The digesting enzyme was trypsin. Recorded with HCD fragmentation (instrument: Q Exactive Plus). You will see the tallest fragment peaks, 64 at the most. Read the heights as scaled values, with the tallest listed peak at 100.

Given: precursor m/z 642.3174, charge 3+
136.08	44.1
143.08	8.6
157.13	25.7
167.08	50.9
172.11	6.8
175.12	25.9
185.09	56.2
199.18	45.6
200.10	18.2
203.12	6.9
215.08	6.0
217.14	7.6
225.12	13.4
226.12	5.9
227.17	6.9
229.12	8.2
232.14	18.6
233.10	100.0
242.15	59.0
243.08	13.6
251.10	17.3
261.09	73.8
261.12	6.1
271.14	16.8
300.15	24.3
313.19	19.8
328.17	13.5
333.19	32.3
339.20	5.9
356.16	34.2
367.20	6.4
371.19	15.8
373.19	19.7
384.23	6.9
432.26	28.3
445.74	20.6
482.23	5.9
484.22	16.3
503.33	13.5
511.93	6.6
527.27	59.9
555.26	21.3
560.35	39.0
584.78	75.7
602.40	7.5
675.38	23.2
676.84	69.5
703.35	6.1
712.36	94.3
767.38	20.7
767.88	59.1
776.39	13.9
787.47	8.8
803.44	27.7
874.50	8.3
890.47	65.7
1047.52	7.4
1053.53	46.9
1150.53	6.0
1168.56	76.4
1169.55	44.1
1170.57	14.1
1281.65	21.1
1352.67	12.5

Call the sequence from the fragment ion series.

A precursor at m/z 642.3174 with charge 3+ means a neutral mass of 1923.930 Da.

Beginning at water plus a proton (19.018), read the y ions from the C-terminus:
y1 175.12: +156.10 = R
y2 232.14: +57.02 = G
y3 333.19: +101.05 = T
y4 432.26: +99.07 = V
y5 560.35: +128.09 = K
y6 675.38: +115.03 = D
y7 803.44: +128.06 = Q
y8 890.47: +87.03 = S
y9 1053.53: +163.06 = Y
y10 1168.56: +115.03 = D
y11 1281.65: +113.09 = L/I
From the final y ion to the full peptide (MH+): 643.29 = a stretch of undetermined residues

Together the steps give <gap 643.29>LDYSQDKVTGR, with each open stretch written as its mass. L is written for L/I.

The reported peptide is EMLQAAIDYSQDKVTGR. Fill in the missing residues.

EMLQAA weighs 643.300, for the gap of 643.29.
The whole peptide comes to 1923.936 Da, against 1923.930 measured.

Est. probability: 99%
Marked peaks:
| m/z | ion |
|---|---|
| 136.08 | immonium Y |
| 143.08 | int AA |
| 172.11 | int QA-CO |
| 175.12 | y1 |
| 200.10 | int QA |
| 229.12 | int ID |
| 232.14 | y2 |
| 233.10 | a2 |
| 242.15 | int LQ |
| 243.08 | b2-H2O |
| 251.10 | int YS |
| 261.09 | b2 |
| 271.14 | int QAA |
| 300.15 | int AID |
| 313.19 | int LQA |
| 333.19 | y3 |
| 356.16 | b3-H2O |
| 371.19 | int AAID |
| 373.19 | int MLQ |
| 384.23 | int LQAA |
| 432.26 | y4 |
| 445.74 | y8 2+ |
| 484.22 | b4-H2O |
| 527.27 | y9 2+ |
| 555.26 | b5-H2O |
| 560.35 | y5 |
| 584.78 | y10 2+ |
| 675.38 | y6 |
| 676.84 | y12 2+ |
| 712.36 | y13 2+ |
| 767.38 | y14-H2O 2+ |
| 767.88 | y14-NH3 2+ |
| 776.39 | y14 2+ |
| 803.44 | y7 |
| 890.47 | y8 |
| 1053.53 | y9 |
| 1168.56 | y10 |
| 1281.65 | y11 |